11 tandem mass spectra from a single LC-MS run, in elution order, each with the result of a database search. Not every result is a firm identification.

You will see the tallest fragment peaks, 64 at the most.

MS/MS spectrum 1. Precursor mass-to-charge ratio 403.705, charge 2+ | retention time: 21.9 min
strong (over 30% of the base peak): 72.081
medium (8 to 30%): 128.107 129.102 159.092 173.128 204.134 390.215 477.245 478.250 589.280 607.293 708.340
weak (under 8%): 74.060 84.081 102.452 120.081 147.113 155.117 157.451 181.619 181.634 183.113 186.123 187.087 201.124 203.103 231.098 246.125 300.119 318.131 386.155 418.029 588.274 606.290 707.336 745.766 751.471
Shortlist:
  VTESWGK, probability 0.99
Fragment ions: 72.081: imm(V), 74.060: imm(T), 84.081: imm(K-NH3), 129.102: y_1-H2O, 147.113: y_1, 159.092: imm(W), 173.128: a_2, 183.113: b_2-H2O, 186.123: y_2-H2O, 201.124: b_2, 203.103: internal-TE-CO, 204.134: y_2, 231.098: internal-TE, 300.119: internal-TES-H2O, 318.131: internal-TES, 390.215: y_3, 477.245: y_4, 588.274: y_5-H2O, 606.290: y_5, 707.336: y_6

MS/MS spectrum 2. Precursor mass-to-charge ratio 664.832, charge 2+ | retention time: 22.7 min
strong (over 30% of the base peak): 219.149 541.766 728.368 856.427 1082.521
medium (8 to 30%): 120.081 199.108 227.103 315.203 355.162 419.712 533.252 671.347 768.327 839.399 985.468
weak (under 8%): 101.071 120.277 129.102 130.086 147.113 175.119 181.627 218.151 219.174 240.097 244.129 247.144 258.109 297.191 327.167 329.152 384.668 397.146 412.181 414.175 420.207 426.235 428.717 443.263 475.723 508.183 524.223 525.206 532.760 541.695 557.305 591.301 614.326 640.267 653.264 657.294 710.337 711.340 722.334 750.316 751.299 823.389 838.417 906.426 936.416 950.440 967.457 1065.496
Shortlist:
  FVPEQGGGNQPAK, probability 0.99
Fragment ions: 101.071: imm(Q), 120.081: imm(F), 129.102: y_1-H2O, 130.086: y_1-NH3, 147.113: y_1, 199.108: internal-PE-CO, 218.151: y_2, 219.149: a_2, 227.103: internal-PE, 240.097: internal-EQ-H2O, 247.144: b_2, 258.109: internal-EQ, 297.191: y_3-H2O, 315.203: y_3, 355.162: internal-PEQ, 412.181: internal-PEQG, 420.207: y_9-NH3²⁺, 426.235: y_4-NH3, 428.717: y_9²⁺, 443.263: y_4, 532.760: y_11-H2O²⁺, 533.252: y_11-NH3²⁺, 541.766: y_11²⁺, 557.305: y_5, 591.301: y_12²⁺, 614.326: y_6, 671.347: y_7, 711.340: y_8-NH3, 728.368: y_8, 839.399: y_9-NH3, 856.427: y_9, 967.457: y_10-H2O, 985.468: y_10, 1065.496: y_11-NH3, 1082.521: y_11

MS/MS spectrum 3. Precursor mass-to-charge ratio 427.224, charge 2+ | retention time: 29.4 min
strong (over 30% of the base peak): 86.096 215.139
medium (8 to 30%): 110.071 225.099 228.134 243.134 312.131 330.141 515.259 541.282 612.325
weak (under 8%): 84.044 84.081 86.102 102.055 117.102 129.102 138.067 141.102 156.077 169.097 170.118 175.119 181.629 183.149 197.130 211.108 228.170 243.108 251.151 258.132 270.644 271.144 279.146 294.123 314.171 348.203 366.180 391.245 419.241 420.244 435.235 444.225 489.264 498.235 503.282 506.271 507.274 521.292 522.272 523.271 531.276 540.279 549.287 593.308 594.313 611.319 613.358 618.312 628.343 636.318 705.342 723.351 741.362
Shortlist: no peptide assigned

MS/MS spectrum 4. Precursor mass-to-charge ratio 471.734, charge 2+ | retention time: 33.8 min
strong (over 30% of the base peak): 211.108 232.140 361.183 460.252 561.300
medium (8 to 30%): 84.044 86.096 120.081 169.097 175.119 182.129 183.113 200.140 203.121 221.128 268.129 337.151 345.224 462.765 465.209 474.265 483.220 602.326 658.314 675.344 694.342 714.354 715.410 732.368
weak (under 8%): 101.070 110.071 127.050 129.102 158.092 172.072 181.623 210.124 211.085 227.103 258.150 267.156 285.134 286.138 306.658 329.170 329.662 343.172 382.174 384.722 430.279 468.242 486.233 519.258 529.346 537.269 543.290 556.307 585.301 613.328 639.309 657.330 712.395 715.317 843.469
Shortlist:
  LN[Ammonia-loss]GNTVEGR, probability 0.75
Fragment ions: 84.044: imm(E-H2O), 86.096: imm(L/I), 158.092: y_1-NH3, 172.072: internal-GN, 175.119: y_1, 183.113: a_2, 211.108: b_2, 232.140: y_2, 268.129: b_3, 286.138: internal-VEG, 329.170: y_6-H2O²⁺, 329.662: y_6-NH3²⁺, 343.172: y_3-H2O, 361.183: y_3, 382.174: b_4, 460.252: y_4, 465.209: b_5-H2O, 483.220: b_5, 543.290: y_5-H2O, 561.300: y_5, 657.330: y_6-H2O, 658.314: y_6-NH3, 675.344: y_6, 714.354: y_7-H2O, 732.368: y_7

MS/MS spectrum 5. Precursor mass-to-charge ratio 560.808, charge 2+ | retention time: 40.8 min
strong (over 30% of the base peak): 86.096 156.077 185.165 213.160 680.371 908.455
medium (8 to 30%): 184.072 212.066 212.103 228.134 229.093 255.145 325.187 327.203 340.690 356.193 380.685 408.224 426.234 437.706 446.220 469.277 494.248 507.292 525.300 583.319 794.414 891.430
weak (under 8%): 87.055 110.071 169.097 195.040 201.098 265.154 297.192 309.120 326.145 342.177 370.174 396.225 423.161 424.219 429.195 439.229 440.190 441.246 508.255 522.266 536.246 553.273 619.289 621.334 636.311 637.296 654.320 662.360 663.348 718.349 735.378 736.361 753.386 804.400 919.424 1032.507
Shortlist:
  VINNPNITVH, probability 0.99
Fragment ions: 86.096: imm(L/I), 87.055: imm(N), 110.071: imm(H), 156.077: y_1, 185.165: a_2, 201.098: internal-NN-CO, 212.103: internal-NP, 213.160: b_2, 228.134: internal-IN, 229.093: internal-NN, 255.145: y_2, 325.187: internal-PNI, 326.145: internal-NNP, 327.203: b_3, 340.690: y_6²⁺, 342.177: internal-INN, 356.193: y_3, 424.219: b_4-NH3, 426.234: internal-PNIT, 439.229: internal-INNP, 440.190: internal-NNPN, 441.246: b_4, 446.220: y_8-NH3²⁺, 469.277: y_4, 525.300: internal-PNITV, 583.319: y_5, 662.360: y_6-H2O, 663.348: y_6-NH3, 680.371: y_6, 794.414: y_7, 891.430: y_8-NH3, 908.455: y_8

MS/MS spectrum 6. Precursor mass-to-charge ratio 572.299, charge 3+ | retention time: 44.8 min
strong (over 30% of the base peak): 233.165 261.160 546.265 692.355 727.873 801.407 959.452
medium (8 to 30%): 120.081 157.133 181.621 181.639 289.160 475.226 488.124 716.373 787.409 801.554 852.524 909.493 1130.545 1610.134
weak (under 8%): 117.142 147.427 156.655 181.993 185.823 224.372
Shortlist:
  IFAPRPVATTDAGENR, probability 0.99
Fragment ions: 120.081: imm(F), 233.165: a_2, 261.160: b_2, 289.160: y_2, 475.226: y_4, 546.265: y_5, 692.355: y_13²⁺, 727.873: y_14²⁺, 801.407: y_15²⁺, 1130.545: y_11

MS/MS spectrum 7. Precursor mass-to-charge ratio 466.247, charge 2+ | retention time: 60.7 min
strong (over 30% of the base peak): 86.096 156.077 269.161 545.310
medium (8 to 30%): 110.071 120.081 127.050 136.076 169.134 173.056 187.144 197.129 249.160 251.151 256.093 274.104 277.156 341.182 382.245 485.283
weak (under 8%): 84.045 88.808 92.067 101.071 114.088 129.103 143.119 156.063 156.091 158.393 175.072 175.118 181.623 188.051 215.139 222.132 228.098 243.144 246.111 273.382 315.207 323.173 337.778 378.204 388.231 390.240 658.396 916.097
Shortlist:
  GDTIYIIH, probability 0.99
Fragment ions: 86.096: imm(L/I), 110.071: imm(H), 136.076: imm(Y), 156.077: y_1, 173.056: b_2, 187.144: internal-TI-CO, 197.129: internal-TI-H2O, 215.139: internal-TI, 246.111: a_3, 249.160: internal-IY-CO, 251.151: y_2-H2O, 256.093: b_3-H2O, 269.161: y_2, 274.104: b_3, 277.156: internal-IY, 378.204: internal-TIY, 382.245: y_3, 390.240: internal-IYI, 545.310: y_4, 658.396: y_5

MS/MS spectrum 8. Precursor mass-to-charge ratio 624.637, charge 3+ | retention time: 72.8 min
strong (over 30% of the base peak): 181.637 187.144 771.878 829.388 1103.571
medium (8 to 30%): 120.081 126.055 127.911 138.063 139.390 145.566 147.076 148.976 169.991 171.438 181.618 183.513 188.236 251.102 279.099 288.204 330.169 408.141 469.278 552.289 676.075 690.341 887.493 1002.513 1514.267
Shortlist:
  TIDYEFTDGGKEVELR, probability 0.90
Fragment ions: 120.081: imm(F), 187.144: a_2, 251.102: internal-DY-CO, 279.099: internal-DY, 288.204: y_2, 330.169: b_3, 408.141: internal-DYE, 552.289: y_10²⁺, 690.341: y_12²⁺, 771.878: y_13²⁺, 829.388: y_14²⁺, 887.493: y_8, 1002.513: y_9, 1103.571: y_10

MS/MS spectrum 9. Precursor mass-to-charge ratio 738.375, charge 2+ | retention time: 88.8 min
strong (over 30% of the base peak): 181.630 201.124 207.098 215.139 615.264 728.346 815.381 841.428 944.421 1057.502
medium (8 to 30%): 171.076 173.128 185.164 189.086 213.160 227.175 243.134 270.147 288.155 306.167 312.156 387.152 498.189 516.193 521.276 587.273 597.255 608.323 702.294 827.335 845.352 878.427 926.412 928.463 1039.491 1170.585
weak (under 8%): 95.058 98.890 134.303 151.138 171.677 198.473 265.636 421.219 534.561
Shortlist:
  ELSPSSDEVIIVTS, probability 0.90
Fragment ions: 173.128: internal-LS-CO, 185.164: internal-VI-CO, 189.086: y_2-H2O, 201.124: internal-LS, 207.098: y_2, 213.160: internal-VI, 215.139: a_2, 227.175: internal-II, 243.134: b_2, 288.155: y_3-H2O, 306.167: y_3, 312.156: b_3-H2O, 387.152: internal-PSSD, 516.193: internal-PSSDE, 615.264: internal-PSSDEV, 827.335: b_8-H2O, 845.352: b_8, 926.412: b_9-H2O, 944.421: b_9, 1039.491: b_10-H2O, 1057.502: b_10, 1170.585: b_11

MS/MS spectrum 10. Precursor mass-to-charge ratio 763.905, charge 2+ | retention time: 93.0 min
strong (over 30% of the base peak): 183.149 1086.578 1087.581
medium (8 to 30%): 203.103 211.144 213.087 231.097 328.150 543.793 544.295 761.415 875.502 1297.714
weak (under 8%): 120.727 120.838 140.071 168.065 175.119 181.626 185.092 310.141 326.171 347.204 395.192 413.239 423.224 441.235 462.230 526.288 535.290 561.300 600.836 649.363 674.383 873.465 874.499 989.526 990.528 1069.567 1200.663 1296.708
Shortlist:
  TEPIPDISLVDATR, probability 0.99
Fragment ions: 175.119: y_1, 203.103: a_2, 213.087: b_2-H2O, 231.097: b_2, 310.141: b_3-H2O, 326.171: internal-IPD, 328.150: b_3, 347.204: y_3, 413.239: a_4, 423.224: b_4-H2O, 441.235: b_4, 462.230: y_4, 526.288: internal-PDISL, 543.793: y_10²⁺, 561.300: y_5, 674.383: y_6, 761.415: y_7, 874.499: y_8, 989.526: y_9, 1086.578: y_10, 1296.708: y_12

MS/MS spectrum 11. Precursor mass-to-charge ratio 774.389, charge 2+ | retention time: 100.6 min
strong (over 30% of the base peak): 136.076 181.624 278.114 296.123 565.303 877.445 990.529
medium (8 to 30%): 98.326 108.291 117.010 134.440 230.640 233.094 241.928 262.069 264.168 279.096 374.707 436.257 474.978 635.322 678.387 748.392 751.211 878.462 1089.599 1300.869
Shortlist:
  NPTPPAGIEIVYNY, probability 0.90
Fragment ions: 136.076: imm(Y), 278.114: y_2-H2O, 279.096: y_2-NH3, 296.123: y_2, 436.257: internal-PPAGI, 565.303: internal-PPAGIE, 635.322: b_7, 748.392: b_8, 877.445: b_9, 990.529: b_10, 1089.599: b_11

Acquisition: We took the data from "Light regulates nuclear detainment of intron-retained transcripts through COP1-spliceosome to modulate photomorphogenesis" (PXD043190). The sample material stems from Arabidopsis thaliana. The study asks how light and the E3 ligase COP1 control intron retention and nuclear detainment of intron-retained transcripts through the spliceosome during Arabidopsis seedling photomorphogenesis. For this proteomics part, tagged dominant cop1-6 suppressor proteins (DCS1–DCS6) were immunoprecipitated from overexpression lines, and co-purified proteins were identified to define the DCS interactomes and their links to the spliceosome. Sample details: genotype: DCS1 overexpression (YFP tag); treatment: immunoprecipitation bait DCS1 (YFP tag). Protease: trypsin. Spectra from Orbitrap Fusion, fragmentation method HCD.